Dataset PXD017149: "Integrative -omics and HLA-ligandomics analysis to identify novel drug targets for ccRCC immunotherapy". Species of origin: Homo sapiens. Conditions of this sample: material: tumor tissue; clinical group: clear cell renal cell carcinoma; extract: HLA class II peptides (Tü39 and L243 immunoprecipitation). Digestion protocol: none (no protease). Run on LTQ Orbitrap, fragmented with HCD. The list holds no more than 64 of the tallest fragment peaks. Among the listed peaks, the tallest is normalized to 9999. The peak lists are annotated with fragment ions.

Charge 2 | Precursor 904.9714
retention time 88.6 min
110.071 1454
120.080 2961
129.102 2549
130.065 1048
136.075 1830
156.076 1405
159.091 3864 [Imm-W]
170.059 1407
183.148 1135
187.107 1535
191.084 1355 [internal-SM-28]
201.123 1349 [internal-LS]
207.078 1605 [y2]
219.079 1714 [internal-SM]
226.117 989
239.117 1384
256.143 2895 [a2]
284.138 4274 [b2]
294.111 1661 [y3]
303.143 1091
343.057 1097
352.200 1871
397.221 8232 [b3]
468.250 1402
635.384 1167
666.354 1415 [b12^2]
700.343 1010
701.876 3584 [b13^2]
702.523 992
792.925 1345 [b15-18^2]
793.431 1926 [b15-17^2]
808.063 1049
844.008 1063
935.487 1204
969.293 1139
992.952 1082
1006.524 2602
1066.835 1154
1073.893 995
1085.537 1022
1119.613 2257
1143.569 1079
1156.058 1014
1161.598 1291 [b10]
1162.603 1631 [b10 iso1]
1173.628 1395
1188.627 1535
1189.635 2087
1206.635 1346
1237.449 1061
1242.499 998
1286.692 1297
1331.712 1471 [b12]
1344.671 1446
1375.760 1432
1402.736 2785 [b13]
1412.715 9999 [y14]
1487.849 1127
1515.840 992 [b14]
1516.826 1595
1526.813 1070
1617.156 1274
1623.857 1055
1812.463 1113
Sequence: WPIPGERIPDVAALSMG
P(correct): 0.90
Modified residues: none | Error: -0.5 ppm | Explained intensity: 46% | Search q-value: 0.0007 | Protein match: Renin receptor (ATP6AP2, O75787) | Residues: 35-51 | Neutral mass: 1807.928 Da | Stretches of unproven order: W1-P2, P4-D10, V11-A12, M16-G17